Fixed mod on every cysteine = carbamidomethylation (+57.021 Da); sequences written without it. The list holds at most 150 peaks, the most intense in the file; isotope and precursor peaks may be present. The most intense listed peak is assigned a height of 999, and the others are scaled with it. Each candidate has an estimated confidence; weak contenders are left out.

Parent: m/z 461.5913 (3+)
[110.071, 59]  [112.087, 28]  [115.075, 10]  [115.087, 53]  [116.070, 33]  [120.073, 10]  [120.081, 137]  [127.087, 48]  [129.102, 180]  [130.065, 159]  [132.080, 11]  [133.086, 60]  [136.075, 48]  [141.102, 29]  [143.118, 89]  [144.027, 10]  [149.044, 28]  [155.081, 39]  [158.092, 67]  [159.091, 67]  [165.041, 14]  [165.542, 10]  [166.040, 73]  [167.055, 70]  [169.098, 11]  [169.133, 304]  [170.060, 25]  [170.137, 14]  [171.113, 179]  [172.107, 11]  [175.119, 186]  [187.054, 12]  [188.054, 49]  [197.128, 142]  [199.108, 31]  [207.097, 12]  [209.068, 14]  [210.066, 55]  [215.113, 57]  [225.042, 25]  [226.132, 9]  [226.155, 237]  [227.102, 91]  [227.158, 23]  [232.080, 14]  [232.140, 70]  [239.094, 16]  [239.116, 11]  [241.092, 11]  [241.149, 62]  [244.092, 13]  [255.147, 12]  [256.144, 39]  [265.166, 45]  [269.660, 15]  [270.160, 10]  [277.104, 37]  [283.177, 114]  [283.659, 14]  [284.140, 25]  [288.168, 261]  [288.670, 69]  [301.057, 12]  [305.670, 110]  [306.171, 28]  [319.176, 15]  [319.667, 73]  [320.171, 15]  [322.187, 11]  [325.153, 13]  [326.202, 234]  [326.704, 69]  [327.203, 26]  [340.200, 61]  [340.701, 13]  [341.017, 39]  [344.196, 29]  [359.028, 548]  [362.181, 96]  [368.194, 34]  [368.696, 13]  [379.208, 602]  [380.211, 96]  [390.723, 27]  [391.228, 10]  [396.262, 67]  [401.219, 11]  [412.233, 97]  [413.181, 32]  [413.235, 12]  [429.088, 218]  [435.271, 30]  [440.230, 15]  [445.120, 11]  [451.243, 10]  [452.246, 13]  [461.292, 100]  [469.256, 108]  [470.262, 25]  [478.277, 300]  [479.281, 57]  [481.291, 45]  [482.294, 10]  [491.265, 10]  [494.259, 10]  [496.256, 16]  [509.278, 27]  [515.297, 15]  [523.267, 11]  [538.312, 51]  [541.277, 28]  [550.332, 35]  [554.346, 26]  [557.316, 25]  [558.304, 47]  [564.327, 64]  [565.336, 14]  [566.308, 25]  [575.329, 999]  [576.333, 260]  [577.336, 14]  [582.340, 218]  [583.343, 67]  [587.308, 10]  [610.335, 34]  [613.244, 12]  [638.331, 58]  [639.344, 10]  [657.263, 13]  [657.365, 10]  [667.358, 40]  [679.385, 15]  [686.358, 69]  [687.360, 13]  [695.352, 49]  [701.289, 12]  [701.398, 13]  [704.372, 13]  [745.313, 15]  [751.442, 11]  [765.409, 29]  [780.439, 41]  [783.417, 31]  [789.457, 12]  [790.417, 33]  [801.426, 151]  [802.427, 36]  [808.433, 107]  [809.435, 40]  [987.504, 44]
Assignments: y1 = 175.119, y2 = 232.140, y3 = 379.208, y4 = 478.277, y5 = 575.329, y5++ = 288.168, y6 = 704.372, y7 = 801.426, y7++ = 401.219, y8 = 987.504, y8++ = 494.259, y9++ = 558.304, b2 = 171.113, b4 = 396.262, b5 = 582.340, b6++ = 340.200, b7 = 808.433, y1-NH3 = 158.092, y2-NH3 = 215.113, y3-NH3 = 362.181, y6-H2O = 686.358, y7-H2O = 783.417, b5-H2O = 564.327, b7-H2O = 790.417, a2 = 143.118, a5 = 554.346, a7 = 780.439, internal GP-CO = 127.087, internal GP = 155.081, internal PV-CO = 169.133, internal PV = 197.128, internal PE-CO = 199.108, internal PK = 226.155, internal PE = 227.102, internal WP-CO = 256.144, internal GPK = 283.177, internal WP = 284.140, internal PVF = 344.196, internal PKW = 412.233, internal WPE = 413.181, internal GPKW = 469.256, internal KWPE = 541.277, internal PKWPE = 638.331, imm R-NH3 = 112.087, imm F = 120.081, imm W = 159.091, internal PV-CO isotope = 170.137, internal PK isotope = 227.158, y5++ isotope = 288.670, b6++ isotope = 340.701, y3 isotope = 380.211, internal PKW isotope = 413.235, internal GPKW isotope = 470.262, y4 isotope = 479.281, y5 isotope = 576.333, y5 2nd isotope = 577.336, b5 isotope = 583.343, y6-H2O isotope = 687.360, y7 isotope = 802.427, b7 isotope = 809.435
Best candidate: LGPKWPEPVFGR
Estimated probability: 0.99
PTMs: none; Formula: C67H99N17O15; Theoretical neutral mass: 1381.7507 Da; Backbone bonds with an ion: 10 of 11; Protein: Mannan-binding lectin serine protease 2 (MASP2, O00187); Taxon: Homo sapiens

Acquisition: The material is from Homo sapiens. Recorded for this sample: material: urine; clinical group: healthy; extract: protein fraction (ultrafiltration retentate, digested); fraction: fraction 7-9; method: LC-MS/MS, Q Exactive. Peptide fragmentation: HCD.